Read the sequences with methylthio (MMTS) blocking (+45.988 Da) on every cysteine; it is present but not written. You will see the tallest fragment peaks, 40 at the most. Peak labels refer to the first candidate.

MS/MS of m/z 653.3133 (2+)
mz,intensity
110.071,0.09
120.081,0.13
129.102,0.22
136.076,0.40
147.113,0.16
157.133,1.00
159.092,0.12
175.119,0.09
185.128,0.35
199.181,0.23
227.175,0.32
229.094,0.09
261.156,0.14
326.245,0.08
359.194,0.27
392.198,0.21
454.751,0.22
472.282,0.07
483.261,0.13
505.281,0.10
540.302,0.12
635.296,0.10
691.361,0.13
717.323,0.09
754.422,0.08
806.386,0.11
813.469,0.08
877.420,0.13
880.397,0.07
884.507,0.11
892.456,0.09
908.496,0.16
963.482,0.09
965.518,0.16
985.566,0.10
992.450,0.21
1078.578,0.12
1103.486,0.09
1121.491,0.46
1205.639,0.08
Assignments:
- 147.113: y1 +K
- 261.156: y2 +N
- 392.198: y3 +M
- 505.281: y4 +I
- 691.361: y5 +W
- 806.386: y6 +D
- 877.420: y7 +A
- 992.450: y8 +D
- 1121.491: y9 +E
- 185.128: b2 +AI
- 129.102: y1-H2O
- 1103.486: y9-H2O
- 157.133: a2
- 159.092: immonium W
Peptide candidates:
#1 AIEDADWIMNK (99%)
Elemental formula: C57H88N14O19S
Theoretical neutral mass: 1304.6071 Da
Error: +3.8 ppm
Bond coverage: 9 of 10
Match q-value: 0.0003
Residues whose order the peaks leave open: A1-I2
Probably mixed in: VGYTAEVLLPDK (2+, m/z 652.86): y3 359.194, y7 813.469, y8 884.507, y11 1205.639

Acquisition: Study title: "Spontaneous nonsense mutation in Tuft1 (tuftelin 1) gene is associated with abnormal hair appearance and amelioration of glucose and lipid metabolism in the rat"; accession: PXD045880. The specimen is from Rattus norvegicus. Sample details: strain: BXH6 recombinant inbred; material: liver; genotype: wild type. Protease used: trypsin. Run on Orbitrap Exploris 480, fragmented with HCD.